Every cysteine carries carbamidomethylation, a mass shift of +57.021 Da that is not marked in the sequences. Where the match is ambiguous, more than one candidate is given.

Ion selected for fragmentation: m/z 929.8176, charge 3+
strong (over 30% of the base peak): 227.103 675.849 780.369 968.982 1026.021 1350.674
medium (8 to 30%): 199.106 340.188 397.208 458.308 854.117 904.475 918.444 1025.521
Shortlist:
  EVPEIGIITDAALDPFTTHGHDGILR 0.60
Observed mass: 2786.431 Da
Marked peaks:
PE internal 227.103
y18^2 968.982
y12^2 675.849
y19^2 iso1 1026.021
PEI internal 340.188
y19^2 1025.521
y4 458.308
PE-CO internal 199.106
y8 904.475
PEIG internal 397.208

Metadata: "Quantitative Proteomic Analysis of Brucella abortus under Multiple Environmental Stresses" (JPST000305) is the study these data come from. The sample derives from Brucella abortus. Proteins were cut into peptides with trypsin. The measurements were made on Q Exactive.